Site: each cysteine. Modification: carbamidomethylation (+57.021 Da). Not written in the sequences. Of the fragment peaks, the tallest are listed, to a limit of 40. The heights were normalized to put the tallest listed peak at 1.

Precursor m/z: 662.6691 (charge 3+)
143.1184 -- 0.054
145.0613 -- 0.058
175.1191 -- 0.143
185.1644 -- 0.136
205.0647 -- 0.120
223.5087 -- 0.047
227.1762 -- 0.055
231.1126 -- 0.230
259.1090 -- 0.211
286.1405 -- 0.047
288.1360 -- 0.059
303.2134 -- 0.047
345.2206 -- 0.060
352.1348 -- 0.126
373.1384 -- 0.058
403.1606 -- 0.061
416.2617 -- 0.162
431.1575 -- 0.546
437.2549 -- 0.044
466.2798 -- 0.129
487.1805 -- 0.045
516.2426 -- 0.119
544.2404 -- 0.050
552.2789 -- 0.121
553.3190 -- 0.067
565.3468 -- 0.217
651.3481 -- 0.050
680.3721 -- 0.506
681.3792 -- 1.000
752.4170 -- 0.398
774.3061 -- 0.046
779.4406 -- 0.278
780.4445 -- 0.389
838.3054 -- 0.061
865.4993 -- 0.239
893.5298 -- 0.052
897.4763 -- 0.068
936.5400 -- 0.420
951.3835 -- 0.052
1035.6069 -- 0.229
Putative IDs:
1. M(ox)GFNDQEIVALAGAHALGR, probability 0.99
Precursor mass error: +3.3 ppm; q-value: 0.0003; Organism: Sordaria macrospora; Neutral mass: 1984.985 Da; Order not fixed by the main ion series: M1-G2, N4-E7, G13-A14, L17-G18
Assigned peaks: y1 = 175.12, b2 = 205.06, b3-CH4SO = 288.14, y3 = 345.22, b3 = 352.13, internal DQE = 373.14, y4 = 416.26, internal NDQE = 487.18, y5 = 553.32, y7 = 681.38, y8 = 752.42, b7-CH4SO = 774.31, b7 = 838.31, y9 = 865.50, y10 = 936.54, b8 = 951.38, y11 = 1035.61

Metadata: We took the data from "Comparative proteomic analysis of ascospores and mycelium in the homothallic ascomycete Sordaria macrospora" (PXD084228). Sample source (organism): Sordaria macrospora. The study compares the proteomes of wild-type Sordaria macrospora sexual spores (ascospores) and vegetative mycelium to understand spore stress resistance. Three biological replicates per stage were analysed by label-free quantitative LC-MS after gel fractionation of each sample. Mycelium (liquid SWG, 4 days) or ascospores (solid SWG, 9-12 days) ground in liquid nitrogen, lysed; 12% SDS-PAGE lanes cut into 6 slices, in-gel digestion, C18 STAGE tips; nanoLC C18 on Q Exactive HF, data-dependent top-10 HCD. Recorded for this sample: genotype: wild type; medium: SWG medium. The proteins had been digested by trypsin. Spectra from Q Exactive HF, fragmentation method HCD.